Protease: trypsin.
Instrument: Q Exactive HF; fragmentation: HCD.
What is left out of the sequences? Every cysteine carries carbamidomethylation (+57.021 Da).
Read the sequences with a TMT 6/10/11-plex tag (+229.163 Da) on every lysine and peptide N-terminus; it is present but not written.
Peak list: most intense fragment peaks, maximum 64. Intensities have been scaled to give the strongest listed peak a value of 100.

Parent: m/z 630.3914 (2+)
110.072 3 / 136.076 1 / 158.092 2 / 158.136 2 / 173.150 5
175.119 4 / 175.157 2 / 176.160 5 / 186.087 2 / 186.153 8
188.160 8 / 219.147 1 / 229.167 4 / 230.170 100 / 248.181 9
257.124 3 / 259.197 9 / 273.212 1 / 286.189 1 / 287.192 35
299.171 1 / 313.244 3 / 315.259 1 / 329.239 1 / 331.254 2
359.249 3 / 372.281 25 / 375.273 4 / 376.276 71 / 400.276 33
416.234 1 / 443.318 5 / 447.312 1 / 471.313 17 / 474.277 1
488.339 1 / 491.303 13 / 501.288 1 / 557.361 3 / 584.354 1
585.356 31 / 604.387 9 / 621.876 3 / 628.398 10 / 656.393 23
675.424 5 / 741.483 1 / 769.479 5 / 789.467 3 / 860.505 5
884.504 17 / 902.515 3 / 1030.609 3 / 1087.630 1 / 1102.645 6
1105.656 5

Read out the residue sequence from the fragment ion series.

The precursor is at m/z 630.3914, its charge is 2+, and its neutral mass is 1258.768 Da.

y fragments, read from the C-terminus, starting with one water and one proton (19.018):
y1 376.276: +357.258 = K(+229.16)
y2 491.303: +115.027 = D
y3 604.387: +113.084 = L/I
y4 675.424: +71.037 = A
y5 789.467: +114.043 = N
y6 860.505: +71.038 = A
Last y -> MH+ (whole peptide): 399.27 = a gap that fits A + V, or G + L/I, after taking off the terminal +229.16 (order open)

b ladder as read from the N-terminus, with a proton (1.007) as the base:
b1 287.192: +286.185 = G with the terminal +229.16
b2 400.276: +113.084 = L/I
b3 471.313: +71.037 = A
b4 585.356: +114.043 = N
b5 656.393: +71.037 = A
b6 769.479: +113.086 = L/I
b7 884.504: +115.025 = D
End of the b ladder to MH+ - H2O: 357.26 = K(+229.16)

For the matched peptide, GLANAIDK, the calculated mass is 1258.765 Da. The steps do not tell L from I, so the letters chosen there are not shown by the ladders.

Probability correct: 0.99
Fragment annotation:
ion	m/z
internal-AN-CO	158.092
internal-AN	186.087
intact tag	230.170
internal-ANA	257.124
a1	259.197
b1	287.192
internal-LAN	299.171
y1-NH3	359.249
a2	372.281
y1	376.276
b2	400.276
a3	443.318
b3	471.313
y2-NH3	474.277
y2	491.303
a4	557.361
b4	585.356
y3	604.387
precursor-NH3²⁺	621.876
a5	628.398
b5	656.393
y4	675.424
a6	741.483
b6	769.479
y5	789.467
y6	860.505
b7	884.504